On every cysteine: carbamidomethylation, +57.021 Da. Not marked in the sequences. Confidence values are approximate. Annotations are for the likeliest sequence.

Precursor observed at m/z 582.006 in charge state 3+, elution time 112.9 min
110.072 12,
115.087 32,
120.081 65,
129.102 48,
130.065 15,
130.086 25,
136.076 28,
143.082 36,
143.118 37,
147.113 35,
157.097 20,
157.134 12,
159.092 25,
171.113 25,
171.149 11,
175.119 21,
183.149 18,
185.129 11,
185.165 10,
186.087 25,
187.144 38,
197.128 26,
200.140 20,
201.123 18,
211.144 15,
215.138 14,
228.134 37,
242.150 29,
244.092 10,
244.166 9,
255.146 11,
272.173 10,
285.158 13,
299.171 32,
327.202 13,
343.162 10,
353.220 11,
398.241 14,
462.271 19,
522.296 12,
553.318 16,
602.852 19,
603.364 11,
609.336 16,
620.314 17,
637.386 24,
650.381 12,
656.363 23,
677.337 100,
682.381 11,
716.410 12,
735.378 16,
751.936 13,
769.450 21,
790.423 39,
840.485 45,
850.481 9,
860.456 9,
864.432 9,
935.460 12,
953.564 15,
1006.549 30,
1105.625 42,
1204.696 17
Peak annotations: 115.087: a2; 120.081: imm(F); 129.102: y1-18; 130.086: y1-17; 143.082: b2; 147.113: y1; 197.128: y3^2+; 242.150: b3; 285.158: internal VAN; 299.171: internal ANL; 327.202: internal NLV; 343.162: internal VDQ; 398.241: internal VANL; 522.296: y4; 553.318: y9^2+; 602.852: y10^2+; 650.381: y5; 716.410: y12^2+; 751.936: y13^2+; 1006.549: y8; 1105.625: y9; 1204.696: y10
Proposed sequence: AAVANLVVDQIKEFVK
P(correct): 99%
Chemical formula: C80H134N20O23; Theoretical neutral mass: 1742.9931 Da; Explained intensity: 39%; Bond coverage: 10 of 15; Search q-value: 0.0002; Protein: Alanine--tRNA ligase (GEV33_009946, A0A8J6HED5)

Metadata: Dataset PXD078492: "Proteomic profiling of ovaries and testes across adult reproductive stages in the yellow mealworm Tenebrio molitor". Sample from Tenebrio molitor. Conditions of this sample: material: ovary; time: 1 days post-eclosion. The protein sample was treated with trypsin for digestion. Instrument used: Q Exactive HF. Fragmentation used: HCD.